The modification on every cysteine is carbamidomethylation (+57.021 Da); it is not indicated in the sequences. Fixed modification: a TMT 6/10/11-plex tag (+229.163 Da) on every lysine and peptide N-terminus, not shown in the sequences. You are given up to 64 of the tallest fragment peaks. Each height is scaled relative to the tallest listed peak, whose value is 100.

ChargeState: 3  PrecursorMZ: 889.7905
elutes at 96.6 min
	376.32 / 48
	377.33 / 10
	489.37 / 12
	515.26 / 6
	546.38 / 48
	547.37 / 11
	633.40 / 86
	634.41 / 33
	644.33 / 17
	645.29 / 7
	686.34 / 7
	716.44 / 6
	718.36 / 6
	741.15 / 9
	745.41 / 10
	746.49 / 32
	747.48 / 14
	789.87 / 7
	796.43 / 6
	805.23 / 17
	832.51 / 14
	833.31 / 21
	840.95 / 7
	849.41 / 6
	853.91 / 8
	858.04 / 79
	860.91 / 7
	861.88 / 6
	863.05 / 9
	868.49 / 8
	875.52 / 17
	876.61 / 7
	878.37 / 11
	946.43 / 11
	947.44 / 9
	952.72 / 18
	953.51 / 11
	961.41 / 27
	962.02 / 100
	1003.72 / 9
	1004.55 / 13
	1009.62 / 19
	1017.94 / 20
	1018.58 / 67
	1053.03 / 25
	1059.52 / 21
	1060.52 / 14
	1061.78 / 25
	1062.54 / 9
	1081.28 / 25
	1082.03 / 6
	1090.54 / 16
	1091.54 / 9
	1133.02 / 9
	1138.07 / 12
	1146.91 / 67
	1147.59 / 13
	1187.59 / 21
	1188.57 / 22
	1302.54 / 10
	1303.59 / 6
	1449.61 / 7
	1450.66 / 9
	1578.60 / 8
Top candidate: GDLETSNLQDM[+15.9949]QSQEISGLK, probability 99%
Mods: oxidation on M11 | Chemical formula: C105[13C]8H189N27[15N]2O42S | Calculated monoisotopic mass: 2666.3475 Da | Matched intensity: 64% | Bond coverage: 17 of 19 | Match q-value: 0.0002 | From protein: Centromere protein F (CENPF, P49454) | Protein positions: 1243-1262 | Species: Homo sapiens
Ion assignments: 376.32 = y1, 489.37 = y2, 546.38 = y3, 633.40 = y4, 746.49 = y5, 875.52 = y6, 1090.54 = y8, 741.15 = y11^2+, 805.23 = y12^2+, 962.02 = y15^2+, 515.26 = b3, 644.33 = b4, 745.41 = b5, 832.51 = b6, 946.43 = b7, 1059.52 = b8, 1187.59 = b9, 1302.54 = b10, 1449.61 = b11, 833.31 = b13^2+, 961.41 = b15^2+, 1017.94 = b16^2+, 1061.78 = b17^2+, 1146.91 = b19^2+, 716.44 = b11-H2O^2+, 1003.72 = y7 or y16-H2O^2+, 377.33 = y1 M+1, 547.37 = y3 M+1, 634.41 = y4 M+1, 645.29 = b4 M+1, 747.48 = y5 M+1, 876.61 = y6 M+1, 1060.52 = b8 M+1, 1091.54 = y8 M+1, 1303.59 = b10 M+1

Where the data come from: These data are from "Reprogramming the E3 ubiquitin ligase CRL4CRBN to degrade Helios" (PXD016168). The analysed material came from Homo sapiens. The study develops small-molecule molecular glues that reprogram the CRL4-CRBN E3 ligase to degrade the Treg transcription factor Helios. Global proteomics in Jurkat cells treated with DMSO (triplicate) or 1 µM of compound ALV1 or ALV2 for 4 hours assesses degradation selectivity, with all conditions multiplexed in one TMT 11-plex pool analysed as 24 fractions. Sample conditions: run type: fraction series; strain: Jurkat; material: cells; health: T-cell acute lymphoblastic leukemia cell line; time: 4 hours; tmt channels: vehicle (DMSO) x3, ALV1 1 µM, ALV2 1 µM; fraction: 5. The peptides come from proteins digested with trypsin. Precursors were fragmented using CID; instrument: Orbitrap Fusion Lumos. Fragment m/z values are accurate only to about 0.5.